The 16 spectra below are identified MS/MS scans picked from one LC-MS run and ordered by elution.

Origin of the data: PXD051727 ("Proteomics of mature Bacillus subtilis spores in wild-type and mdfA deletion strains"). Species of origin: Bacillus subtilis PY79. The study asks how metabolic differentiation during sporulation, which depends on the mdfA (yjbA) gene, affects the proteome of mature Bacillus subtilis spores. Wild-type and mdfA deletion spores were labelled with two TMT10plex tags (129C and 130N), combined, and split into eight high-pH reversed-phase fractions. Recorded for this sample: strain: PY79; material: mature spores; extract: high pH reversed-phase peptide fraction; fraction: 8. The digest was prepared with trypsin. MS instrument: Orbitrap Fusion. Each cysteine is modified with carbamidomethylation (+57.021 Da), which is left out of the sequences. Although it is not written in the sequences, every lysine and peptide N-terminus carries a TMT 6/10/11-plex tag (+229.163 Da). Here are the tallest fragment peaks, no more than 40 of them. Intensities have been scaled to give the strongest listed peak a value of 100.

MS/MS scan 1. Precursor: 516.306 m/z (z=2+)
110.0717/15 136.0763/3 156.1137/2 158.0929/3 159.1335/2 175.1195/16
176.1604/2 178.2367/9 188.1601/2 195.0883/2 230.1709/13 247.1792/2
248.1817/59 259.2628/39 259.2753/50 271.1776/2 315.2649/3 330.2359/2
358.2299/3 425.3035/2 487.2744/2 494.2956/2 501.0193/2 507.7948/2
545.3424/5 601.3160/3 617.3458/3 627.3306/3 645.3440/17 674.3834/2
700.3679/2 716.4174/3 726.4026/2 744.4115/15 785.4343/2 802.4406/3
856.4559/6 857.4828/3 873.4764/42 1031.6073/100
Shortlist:
- QEGTVIR: 99%
Peak annotations:
110.0717/15(?) 136.0763/3(?) 156.1137/2(?) 158.0929/3(y1-NH3+) 159.1335/2(?) 175.1195/16(y1+)
176.1604/2(?) 178.2367/9(?) 188.1601/2(?) 195.0883/2(?) 230.1709/13(cleaved tag) 247.1792/2(?)
248.1817/59(?) 259.2628/39(?) 259.2753/50(?) 271.1776/2(y2-NH3+) 315.2649/3(?) 330.2359/2(a1+)
358.2299/3(b1+) 425.3035/2(?) 487.2744/2(b2+) 494.2956/2(?) 501.0193/2(?) 507.7948/2(p-NH3++)
545.3424/5(y5+) 601.3160/3(?) 617.3458/3(a4+) 627.3306/3(b4-H2O+) 645.3440/17(b4+) 674.3834/2(y6+)
700.3679/2(?) 716.4174/3(a5+) 726.4026/2(b5-H2O+) 744.4115/15(b5+) 785.4343/2(?) 802.4406/3(?)
856.4559/6(?) 857.4828/3(?) 873.4764/42(?) 1031.6073/100(p+)

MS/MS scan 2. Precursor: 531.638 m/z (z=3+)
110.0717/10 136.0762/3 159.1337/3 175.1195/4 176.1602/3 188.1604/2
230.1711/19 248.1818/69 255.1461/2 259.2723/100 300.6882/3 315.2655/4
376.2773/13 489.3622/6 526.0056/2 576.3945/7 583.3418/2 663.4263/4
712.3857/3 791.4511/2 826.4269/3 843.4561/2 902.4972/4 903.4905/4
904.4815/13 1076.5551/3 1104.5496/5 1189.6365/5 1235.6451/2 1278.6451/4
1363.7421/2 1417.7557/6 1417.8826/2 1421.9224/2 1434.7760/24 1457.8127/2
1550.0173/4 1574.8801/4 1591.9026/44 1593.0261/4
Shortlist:
- VRDENSSSLK: 90%
Peak annotations:
110.0717/10(?) 136.0762/3(?) 159.1337/3(?) 175.1195/4(?) 176.1602/3(?) 188.1604/2(?)
230.1711/19(cleaved tag) 248.1818/69(?) 255.1461/2(?) 259.2723/100(?) 300.6882/3(b3++) 315.2655/4(?)
376.2773/13(y1+) 489.3622/6(y2+) 526.0056/2(?) 576.3945/7(y3+) 583.3418/2(b3-NH3+) 663.4263/4(y4+)
712.3857/3(b4-NH3+) 791.4511/2(?) 826.4269/3(b5-NH3+) 843.4561/2(b5+) 902.4972/4(?) 903.4905/4(?)
904.4815/13(?) 1076.5551/3(a8+) 1104.5496/5(b8+) 1189.6365/5(?) 1235.6451/2(?) 1278.6451/4(?)
1363.7421/2(?) 1417.7557/6(?) 1417.8826/2(?) 1421.9224/2(?) 1434.7760/24(?) 1457.8127/2(?)
1550.0173/4(?) 1574.8801/4(?) 1591.9026/44(?) 1593.0261/4(?)

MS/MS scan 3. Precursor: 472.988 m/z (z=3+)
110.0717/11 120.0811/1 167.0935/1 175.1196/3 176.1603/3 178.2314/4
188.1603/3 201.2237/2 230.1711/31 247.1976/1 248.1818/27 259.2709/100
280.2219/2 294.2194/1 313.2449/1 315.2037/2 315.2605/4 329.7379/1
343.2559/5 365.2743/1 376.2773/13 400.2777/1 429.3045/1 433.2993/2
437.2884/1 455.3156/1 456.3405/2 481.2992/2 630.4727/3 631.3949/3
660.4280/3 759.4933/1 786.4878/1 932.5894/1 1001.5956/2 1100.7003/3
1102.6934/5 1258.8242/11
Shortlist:
- KAVGGLGK: 90%
Peak annotations:
110.0717/11(?) 120.0811/1(?) 167.0935/1(?) 175.1196/3(?) 176.1603/3(?) 178.2314/4(?)
188.1603/3(?) 201.2237/2(?) 230.1711/31(cleaved tag) 247.1976/1(?) 248.1818/27(?) 259.2709/100(?)
280.2219/2(?) 294.2194/1(b1++) 313.2449/1(?) 315.2037/2(?) 315.2605/4(?) 329.7379/1(b2++)
343.2559/5(?) 365.2743/1(?) 376.2773/13(y1+) 400.2777/1(?) 429.3045/1(?) 433.2993/2(y2+)
437.2884/1(?) 455.3156/1(?) 456.3405/2(?) 481.2992/2(?) 630.4727/3(a2+) 631.3949/3(?)
660.4280/3(y5+) 759.4933/1(y6+) 786.4878/1(?) 932.5894/1(?) 1001.5956/2(?) 1100.7003/3(?)
1102.6934/5(?) 1258.8242/11(?)

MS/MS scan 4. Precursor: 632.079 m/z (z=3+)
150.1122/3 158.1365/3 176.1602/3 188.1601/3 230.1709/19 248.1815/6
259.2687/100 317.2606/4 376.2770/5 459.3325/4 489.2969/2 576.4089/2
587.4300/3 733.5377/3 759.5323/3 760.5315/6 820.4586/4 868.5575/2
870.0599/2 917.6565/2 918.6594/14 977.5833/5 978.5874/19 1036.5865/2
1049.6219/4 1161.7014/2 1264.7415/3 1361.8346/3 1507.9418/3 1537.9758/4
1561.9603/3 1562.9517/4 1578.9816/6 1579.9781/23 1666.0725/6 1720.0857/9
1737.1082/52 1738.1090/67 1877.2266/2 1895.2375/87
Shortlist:
- KQFDAIKK: 90%
Peak annotations:
150.1122/3(?) 158.1365/3(?) 176.1602/3(?) 188.1601/3(?) 230.1709/19(cleaved tag) 248.1815/6(?)
259.2687/100(?) 317.2606/4(?) 376.2770/5(y1+) 459.3325/4(y4++) 489.2969/2(b4++) 576.4089/2(?)
587.4300/3(b1+) 733.5377/3(y2+) 759.5323/3(?) 760.5315/6(?) 820.4586/4(?) 868.5575/2(?)
870.0599/2(?) 917.6565/2(y4+) 918.6594/14(?) 977.5833/5(b4+) 978.5874/19(?) 1036.5865/2(?)
1049.6219/4(?) 1161.7014/2(b6+) 1264.7415/3(?) 1361.8346/3(?) 1507.9418/3(?) 1537.9758/4(?)
1561.9603/3(?) 1562.9517/4(?) 1578.9816/6(?) 1579.9781/23(?) 1666.0725/6(?) 1720.0857/9(?)
1737.1082/52(?) 1738.1090/67(?) 1877.2266/2(?) 1895.2375/87(?)

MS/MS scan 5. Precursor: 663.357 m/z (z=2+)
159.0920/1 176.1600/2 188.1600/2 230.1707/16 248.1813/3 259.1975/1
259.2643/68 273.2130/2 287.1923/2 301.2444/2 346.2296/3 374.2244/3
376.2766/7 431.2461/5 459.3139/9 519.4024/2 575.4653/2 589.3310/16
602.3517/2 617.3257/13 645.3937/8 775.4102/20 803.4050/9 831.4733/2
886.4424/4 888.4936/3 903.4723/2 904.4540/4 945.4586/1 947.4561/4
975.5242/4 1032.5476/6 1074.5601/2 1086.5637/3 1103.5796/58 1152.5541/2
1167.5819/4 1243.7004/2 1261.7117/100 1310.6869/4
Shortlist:
- GSGWWM[Oxidation]K: 90%
Peak annotations:
159.0920/1(W immonium) 176.1600/2(?) 188.1600/2(?) 230.1707/16(cleaved tag) 248.1813/3(?) 259.1975/1(a1+)
259.2643/68(?) 273.2130/2(?) 287.1923/2(b1+) 301.2444/2(?) 346.2296/3(a2+) 374.2244/3(b2+)
376.2766/7(y1+) 431.2461/5(b3+) 459.3139/9(y2-CH4SO+) 519.4024/2(?) 575.4653/2(?) 589.3310/16(a4+)
602.3517/2(?) 617.3257/13(b4+) 645.3937/8(y3-CH4SO+) 775.4102/20(a5+) 803.4050/9(b5+) 831.4733/2(y4-CH4SO+)
886.4424/4(b6-CH4SO+) 888.4936/3(y5-CH4SO+) 903.4723/2(?) 904.4540/4(?) 945.4586/1(?) 947.4561/4(?)
975.5242/4(y6-CH4SO+) 1032.5476/6(?) 1074.5601/2(?) 1086.5637/3(?) 1103.5796/58(?) 1152.5541/2(?)
1167.5819/4(?) 1243.7004/2(?) 1261.7117/100(?) 1310.6869/4(?)

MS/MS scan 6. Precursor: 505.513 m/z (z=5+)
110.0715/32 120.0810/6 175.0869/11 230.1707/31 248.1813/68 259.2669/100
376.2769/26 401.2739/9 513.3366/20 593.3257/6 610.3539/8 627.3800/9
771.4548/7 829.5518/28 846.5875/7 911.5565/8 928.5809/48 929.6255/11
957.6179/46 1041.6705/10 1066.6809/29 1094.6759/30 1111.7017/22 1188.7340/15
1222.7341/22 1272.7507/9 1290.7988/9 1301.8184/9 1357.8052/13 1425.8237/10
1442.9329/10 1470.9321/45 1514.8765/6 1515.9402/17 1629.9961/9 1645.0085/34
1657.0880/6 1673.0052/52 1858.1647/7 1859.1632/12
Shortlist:
- KLEQHQLFIPLKGER: 99%
Peak annotations:
110.0715/32(H immonium) 120.0810/6(F immonium) 175.0869/11(?) 230.1707/31(cleaved tag) 248.1813/68(?) 259.2669/100(?)
376.2769/26(?) 401.2739/9(?) 513.3366/20(?) 593.3257/6(?) 610.3539/8(?) 627.3800/9(?)
771.4548/7(?) 829.5518/28(b3+) 846.5875/7(?) 911.5565/8(y6-NH3+) 928.5809/48(y6+) 929.6255/11(a4+)
957.6179/46(b4+) 1041.6705/10(y7+) 1066.6809/29(a5+) 1094.6759/30(b5+) 1111.7017/22(?) 1188.7340/15(y8+)
1222.7341/22(b6+) 1272.7507/9(?) 1290.7988/9(?) 1301.8184/9(y9+) 1357.8052/13(?) 1425.8237/10(?)
1442.9329/10(?) 1470.9321/45(?) 1514.8765/6(?) 1515.9402/17(?) 1629.9961/9(?) 1645.0085/34(?)
1657.0880/6(?) 1673.0052/52(?) 1858.1647/7(?) 1859.1632/12(?)

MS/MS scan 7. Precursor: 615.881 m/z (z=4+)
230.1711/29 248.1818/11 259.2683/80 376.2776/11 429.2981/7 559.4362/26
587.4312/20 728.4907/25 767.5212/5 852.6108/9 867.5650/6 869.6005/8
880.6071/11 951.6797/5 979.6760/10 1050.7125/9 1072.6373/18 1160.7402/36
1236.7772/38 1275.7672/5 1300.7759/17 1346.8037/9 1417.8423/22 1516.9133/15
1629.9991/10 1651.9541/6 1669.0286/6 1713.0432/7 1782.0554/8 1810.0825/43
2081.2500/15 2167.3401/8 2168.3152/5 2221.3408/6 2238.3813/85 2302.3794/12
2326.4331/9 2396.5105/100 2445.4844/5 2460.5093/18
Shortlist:
- KPM[Oxidation]LVAADIYRPAAIK: 99%
Peak annotations:
230.1711/29(cleaved tag) 248.1818/11(?) 259.2683/80(?) 376.2776/11(y1+) 429.2981/7(?) 559.4362/26(a1+)
587.4312/20(b1+) 728.4907/25(y5+) 767.5212/5(b3-CH4SO+) 852.6108/9(?) 867.5650/6(y6-NH3+) 869.6005/8(?)
880.6071/11(b4-CH4SO+) 951.6797/5(?) 979.6760/10(b5-CH4SO+) 1050.7125/9(b6-CH4SO+) 1072.6373/18(?) 1160.7402/36(y8+)
1236.7772/38(b8-CH4SO+) 1275.7672/5(y9+) 1300.7759/17(b8+) 1346.8037/9(y10+) 1417.8423/22(y11+) 1516.9133/15(y12+)
1629.9991/10(y13+) 1651.9541/6(?) 1669.0286/6(b11-CH4SO+) 1713.0432/7(y14-CH4SO+) 1782.0554/8(?) 1810.0825/43(y15-CH4SO+)
2081.2500/15(?) 2167.3401/8(?) 2168.3152/5(?) 2221.3408/6(?) 2238.3813/85(?) 2302.3794/12(?)
2326.4331/9(?) 2396.5105/100(?) 2445.4844/5(?) 2460.5093/18(p+)

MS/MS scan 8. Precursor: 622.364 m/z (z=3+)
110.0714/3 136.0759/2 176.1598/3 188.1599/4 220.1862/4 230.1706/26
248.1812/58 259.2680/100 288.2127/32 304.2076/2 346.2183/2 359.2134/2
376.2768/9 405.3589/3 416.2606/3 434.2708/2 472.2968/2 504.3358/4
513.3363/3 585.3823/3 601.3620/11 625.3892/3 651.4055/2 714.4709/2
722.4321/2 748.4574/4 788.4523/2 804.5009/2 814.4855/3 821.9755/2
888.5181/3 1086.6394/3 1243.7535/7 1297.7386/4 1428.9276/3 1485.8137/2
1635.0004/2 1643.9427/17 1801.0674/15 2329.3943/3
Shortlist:
- ELLTQVGM[Oxidation]PFQK: 90%
Peak annotations:
110.0714/3(?) 136.0759/2(?) 176.1598/3(?) 188.1599/4(?) 220.1862/4(?) 230.1706/26(cleaved tag)
248.1812/58(?) 259.2680/100(?) 288.2127/32(?) 304.2076/2(?) 346.2183/2(?) 359.2134/2(b1+)
376.2768/9(y1+) 405.3589/3(?) 416.2606/3(?) 434.2708/2(?) 472.2968/2(b2+) 504.3358/4(y2+)
513.3363/3(?) 585.3823/3(b3+) 601.3620/11(?) 625.3892/3(?) 651.4055/2(y3+) 714.4709/2(?)
722.4321/2(?) 748.4574/4(y4+) 788.4523/2(?) 804.5009/2(?) 814.4855/3(b5+) 821.9755/2(?)
888.5181/3(y6-CH4SO+) 1086.6394/3(?) 1243.7535/7(?) 1297.7386/4(b10-CH4SO+) 1428.9276/3(?) 1485.8137/2(?)
1635.0004/2(?) 1643.9427/17(?) 1801.0674/15(?) 2329.3943/3(?)

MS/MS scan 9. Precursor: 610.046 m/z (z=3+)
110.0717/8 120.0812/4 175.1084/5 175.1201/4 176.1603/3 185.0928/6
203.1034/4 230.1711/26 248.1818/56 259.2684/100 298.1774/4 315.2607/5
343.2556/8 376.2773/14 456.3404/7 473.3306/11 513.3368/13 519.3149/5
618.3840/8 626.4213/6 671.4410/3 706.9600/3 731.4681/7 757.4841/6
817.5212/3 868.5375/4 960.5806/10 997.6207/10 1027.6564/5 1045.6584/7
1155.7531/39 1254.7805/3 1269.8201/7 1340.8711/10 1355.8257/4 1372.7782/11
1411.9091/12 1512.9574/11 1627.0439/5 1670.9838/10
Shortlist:
- LLPLSDLGSGGGKR: 90%
Peak annotations:
110.0717/8(?) 120.0812/4(?) 175.1084/5(?) 175.1201/4(y1+) 176.1603/3(?) 185.0928/6(?)
203.1034/4(?) 230.1711/26(cleaved tag) 248.1818/56(?) 259.2684/100(?) 298.1774/4(?) 315.2607/5(a1+)
343.2556/8(b1+) 376.2773/14(?) 456.3404/7(b2+) 473.3306/11(?) 513.3368/13(?) 519.3149/5(?)
618.3840/8(?) 626.4213/6(?) 671.4410/3(?) 706.9600/3(?) 731.4681/7(?) 757.4841/6(?)
817.5212/3(?) 868.5375/4(b6+) 960.5806/10(y8+) 997.6207/10(?) 1027.6564/5(?) 1045.6584/7(?)
1155.7531/39(?) 1254.7805/3(?) 1269.8201/7(?) 1340.8711/10(?) 1355.8257/4(?) 1372.7782/11(y12+)
1411.9091/12(?) 1512.9574/11(?) 1627.0439/5(?) 1670.9838/10(?)

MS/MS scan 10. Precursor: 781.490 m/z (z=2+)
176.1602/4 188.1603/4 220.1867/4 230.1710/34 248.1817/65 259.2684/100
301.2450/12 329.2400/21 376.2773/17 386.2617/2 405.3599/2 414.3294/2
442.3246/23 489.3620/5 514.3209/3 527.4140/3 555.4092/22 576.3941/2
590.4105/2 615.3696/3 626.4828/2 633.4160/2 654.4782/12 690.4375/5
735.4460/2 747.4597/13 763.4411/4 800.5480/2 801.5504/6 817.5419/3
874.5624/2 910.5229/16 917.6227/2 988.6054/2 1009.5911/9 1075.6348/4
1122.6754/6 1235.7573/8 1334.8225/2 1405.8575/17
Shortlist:
- VGQTFPLTIK: 99%
Peak annotations:
176.1602/4(?) 188.1603/4(?) 220.1867/4(?) 230.1710/34(cleaved tag) 248.1817/65(?) 259.2684/100(?)
301.2450/12(a1+) 329.2400/21(b1+) 376.2773/17(y1+) 386.2617/2(b2+) 405.3599/2(?) 414.3294/2(?)
442.3246/23(?) 489.3620/5(y2+) 514.3209/3(b3+) 527.4140/3(?) 555.4092/22(?) 576.3941/2(?)
590.4105/2(y3+) 615.3696/3(b4+) 626.4828/2(?) 633.4160/2(?) 654.4782/12(?) 690.4375/5(?)
735.4460/2(?) 747.4597/13(?) 763.4411/4(?) 800.5480/2(y5+) 801.5504/6(?) 817.5419/3(?)
874.5624/2(?) 910.5229/16(?) 917.6227/2(?) 988.6054/2(?) 1009.5911/9(?) 1075.6348/4(?)
1122.6754/6(?) 1235.7573/8(?) 1334.8225/2(?) 1405.8575/17(?)

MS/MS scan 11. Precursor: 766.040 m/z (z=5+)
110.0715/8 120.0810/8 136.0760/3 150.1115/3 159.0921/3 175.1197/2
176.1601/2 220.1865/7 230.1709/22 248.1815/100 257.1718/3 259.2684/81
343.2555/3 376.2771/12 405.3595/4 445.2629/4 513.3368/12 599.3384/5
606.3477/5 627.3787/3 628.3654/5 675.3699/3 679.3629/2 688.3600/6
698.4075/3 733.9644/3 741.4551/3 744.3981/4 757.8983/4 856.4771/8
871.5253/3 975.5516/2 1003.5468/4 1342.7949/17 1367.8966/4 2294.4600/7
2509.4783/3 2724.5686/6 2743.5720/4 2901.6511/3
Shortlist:
- NTPGVTGFVGSAGSGSKPTPLLPGEAETILKR: 90%
Peak annotations:
110.0715/8(?) 120.0810/8(F immonium) 136.0760/3(?) 150.1115/3(?) 159.0921/3(?) 175.1197/2(y1+)
176.1601/2(?) 220.1865/7(?) 230.1709/22(cleaved tag) 248.1815/100(?) 257.1718/3(?) 259.2684/81(?)
343.2555/3(?) 376.2771/12(?) 405.3595/4(?) 445.2629/4(b2+) 513.3368/12(?) 599.3384/5(b4+)
606.3477/5(?) 627.3787/3(?) 628.3654/5(?) 675.3699/3(?) 679.3629/2(?) 688.3600/6(?)
698.4075/3(b5+) 733.9644/3(?) 741.4551/3(?) 744.3981/4(?) 757.8983/4(?) 856.4771/8(b7+)
871.5253/3(?) 975.5516/2(a8+) 1003.5468/4(b8+) 1342.7949/17(y10+) 1367.8966/4(?) 2294.4600/7(?)
2509.4783/3(y20+) 2724.5686/6(y23+) 2743.5720/4(?) 2901.6511/3(?)

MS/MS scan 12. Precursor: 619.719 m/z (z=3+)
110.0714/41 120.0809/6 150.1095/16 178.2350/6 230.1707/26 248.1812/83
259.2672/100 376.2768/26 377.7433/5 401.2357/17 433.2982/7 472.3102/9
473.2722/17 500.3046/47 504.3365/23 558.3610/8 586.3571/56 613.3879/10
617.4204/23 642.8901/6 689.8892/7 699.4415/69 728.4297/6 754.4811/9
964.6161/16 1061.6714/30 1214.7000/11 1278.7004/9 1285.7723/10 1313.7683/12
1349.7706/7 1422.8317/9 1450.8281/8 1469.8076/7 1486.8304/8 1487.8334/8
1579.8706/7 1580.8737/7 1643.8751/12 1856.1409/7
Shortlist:
- GWLIPPPLHLQK: 90%
Peak annotations:
110.0714/41(H immonium) 120.0809/6(?) 150.1095/16(?) 178.2350/6(?) 230.1707/26(cleaved tag) 248.1812/83(?)
259.2672/100(?) 376.2768/26(y1+) 377.7433/5(y4++) 401.2357/17(?) 433.2982/7(?) 472.3102/9(?)
473.2722/17(b2+) 500.3046/47(?) 504.3365/23(y2+) 558.3610/8(a3+) 586.3571/56(b3+) 613.3879/10(?)
617.4204/23(y3+) 642.8901/6(?) 689.8892/7(?) 699.4415/69(b4+) 728.4297/6(?) 754.4811/9(y4+)
964.6161/16(y6+) 1061.6714/30(y7+) 1214.7000/11(?) 1278.7004/9(?) 1285.7723/10(?) 1313.7683/12(?)
1349.7706/7(?) 1422.8317/9(?) 1450.8281/8(?) 1469.8076/7(?) 1486.8304/8(?) 1487.8334/8(?)
1579.8706/7(?) 1580.8737/7(?) 1643.8751/12(?) 1856.1409/7(?)

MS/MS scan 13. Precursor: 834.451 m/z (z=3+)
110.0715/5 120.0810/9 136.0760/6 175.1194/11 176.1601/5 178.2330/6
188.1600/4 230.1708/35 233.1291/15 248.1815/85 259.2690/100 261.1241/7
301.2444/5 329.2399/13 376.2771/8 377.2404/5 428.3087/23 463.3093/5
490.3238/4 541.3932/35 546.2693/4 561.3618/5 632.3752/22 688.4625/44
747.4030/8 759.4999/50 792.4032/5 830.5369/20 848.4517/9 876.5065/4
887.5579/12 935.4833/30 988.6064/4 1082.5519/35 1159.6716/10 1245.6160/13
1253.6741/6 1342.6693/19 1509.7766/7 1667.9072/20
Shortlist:
- VVIFAAGTGNPYFSTDTTAALR: 90%
Peak annotations:
110.0715/5(?) 120.0810/9(F immonium) 136.0760/6(Y immonium) 175.1194/11(y1+) 176.1601/5(?) 178.2330/6(?)
188.1600/4(?) 230.1708/35(cleaved tag) 233.1291/15(int(PY-CO)) 248.1815/85(?) 259.2690/100(?) 261.1241/7(int(PY))
301.2444/5(a1+) 329.2399/13(b1+) 376.2771/8(?) 377.2404/5(?) 428.3087/23(b2+) 463.3093/5(?)
490.3238/4(?) 541.3932/35(b3+) 546.2693/4(?) 561.3618/5(?) 632.3752/22(y6+) 688.4625/44(b4+)
747.4030/8(y7+) 759.4999/50(b5+) 792.4032/5(?) 830.5369/20(b6+) 848.4517/9(y8+) 876.5065/4(?)
887.5579/12(b7+) 935.4833/30(y9+) 988.6064/4(b8+) 1082.5519/35(y10+) 1159.6716/10(b10+) 1245.6160/13(y11+)
1253.6741/6(?) 1342.6693/19(y12+) 1509.7766/7(?) 1667.9072/20(?)

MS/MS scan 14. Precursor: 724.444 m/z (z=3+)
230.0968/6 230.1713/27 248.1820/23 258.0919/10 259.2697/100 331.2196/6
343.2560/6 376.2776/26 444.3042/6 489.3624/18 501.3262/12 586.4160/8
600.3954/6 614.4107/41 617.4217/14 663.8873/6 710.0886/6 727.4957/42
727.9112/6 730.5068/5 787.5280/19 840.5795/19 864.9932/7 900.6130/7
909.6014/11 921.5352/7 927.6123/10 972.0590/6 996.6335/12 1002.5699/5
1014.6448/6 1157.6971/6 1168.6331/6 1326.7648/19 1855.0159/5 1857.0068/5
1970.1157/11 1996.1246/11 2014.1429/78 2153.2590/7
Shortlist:
- ITGIILSSPCLGLQIK: 99%
Peak annotations:
230.0968/6(int(PC-CO)) 230.1713/27(cleaved tag) 248.1820/23(?) 258.0919/10(int(PC)) 259.2697/100(?) 331.2196/6(?)
343.2560/6(b1+) 376.2776/26(y1+) 444.3042/6(b2+) 489.3624/18(y2+) 501.3262/12(b3+) 586.4160/8(a4+)
600.3954/6(y3-NH3+) 614.4107/41(b4+) 617.4217/14(y3+) 663.8873/6(?) 710.0886/6(?) 727.4957/42(b5+)
727.9112/6(?) 730.5068/5(y4+) 787.5280/19(y5+) 840.5795/19(b6+) 864.9932/7(?) 900.6130/7(y6+)
909.6014/11(b7-H2O+) 921.5352/7(?) 927.6123/10(b7+) 972.0590/6(?) 996.6335/12(b8-H2O+) 1002.5699/5(?)
1014.6448/6(b8+) 1157.6971/6(y8+) 1168.6331/6(?) 1326.7648/19(?) 1855.0159/5(?) 1857.0068/5(?)
1970.1157/11(?) 1996.1246/11(?) 2014.1429/78(?) 2153.2590/7(?)

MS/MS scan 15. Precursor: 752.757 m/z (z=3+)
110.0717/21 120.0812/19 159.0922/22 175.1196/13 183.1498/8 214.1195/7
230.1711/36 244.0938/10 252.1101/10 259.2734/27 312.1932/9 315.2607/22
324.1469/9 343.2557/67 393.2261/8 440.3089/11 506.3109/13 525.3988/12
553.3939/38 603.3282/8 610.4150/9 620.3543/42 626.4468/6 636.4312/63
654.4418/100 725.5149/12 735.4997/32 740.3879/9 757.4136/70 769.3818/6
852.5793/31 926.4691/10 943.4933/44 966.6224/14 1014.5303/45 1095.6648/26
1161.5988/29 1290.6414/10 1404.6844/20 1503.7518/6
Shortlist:
- LPITVVNEFAWHNLFAR: 99%
Peak annotations:
110.0717/21(H immonium) 120.0812/19(F immonium) 159.0922/22(W immonium) 175.1196/13(y1+) 183.1498/8(?) 214.1195/7(int(VN))
230.1711/36(cleaved tag) 244.0938/10(int(NE)) 252.1101/10(int(HN)) 259.2734/27(?) 312.1932/9(int(PIT)) 315.2607/22(a1+)
324.1469/9(int(WH)) 343.2557/67(b1+) 393.2261/8(y3+) 440.3089/11(b2+) 506.3109/13(y4+) 525.3988/12(a3+)
553.3939/38(b3+) 603.3282/8(y5-NH3+) 610.4150/9(?) 620.3543/42(y5+) 626.4468/6(a4+) 636.4312/63(b4-H2O+)
654.4418/100(b4+) 725.5149/12(?) 735.4997/32(b5-H2O+) 740.3879/9(y6-NH3+) 757.4136/70(y6+) 769.3818/6(?)
852.5793/31(b6+) 926.4691/10(y7-NH3+) 943.4933/44(y7+) 966.6224/14(b7+) 1014.5303/45(y8+) 1095.6648/26(b8+)
1161.5988/29(y9+) 1290.6414/10(y10+) 1404.6844/20(y11+) 1503.7518/6(y12+)

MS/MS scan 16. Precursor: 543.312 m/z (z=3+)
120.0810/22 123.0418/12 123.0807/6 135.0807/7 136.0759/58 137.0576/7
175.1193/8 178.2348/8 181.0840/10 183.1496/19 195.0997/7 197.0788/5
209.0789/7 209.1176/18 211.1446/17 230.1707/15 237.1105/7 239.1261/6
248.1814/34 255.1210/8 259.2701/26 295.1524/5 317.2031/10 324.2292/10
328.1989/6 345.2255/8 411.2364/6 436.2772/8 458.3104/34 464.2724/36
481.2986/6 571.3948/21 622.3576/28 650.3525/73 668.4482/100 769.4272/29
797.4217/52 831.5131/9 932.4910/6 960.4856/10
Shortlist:
- SFWFYPIILGR: 99%
Peak annotations:
120.0810/22(F immonium) 123.0418/12(?) 123.0807/6(?) 135.0807/7(?) 136.0759/58(Y immonium) 137.0576/7(?)
175.1193/8(y1+) 178.2348/8(?) 181.0840/10(?) 183.1496/19(int(PI-CO)) 195.0997/7(?) 197.0788/5(?)
209.0789/7(?) 209.1176/18(?) 211.1446/17(int(PI)) 230.1707/15(cleaved tag) 237.1105/7(?) 239.1261/6(?)
248.1814/34(?) 255.1210/8(?) 259.2701/26(?) 295.1524/5(?) 317.2031/10(b1+) 324.2292/10(int(PII))
328.1989/6(y3-NH3+) 345.2255/8(y3+) 411.2364/6(?) 436.2772/8(a2+) 458.3104/34(y4+) 464.2724/36(b2+)
481.2986/6(?) 571.3948/21(y5+) 622.3576/28(a3+) 650.3525/73(b3+) 668.4482/100(y6+) 769.4272/29(a4+)
797.4217/52(b4+) 831.5131/9(y7+) 932.4910/6(a5+) 960.4856/10(b5+)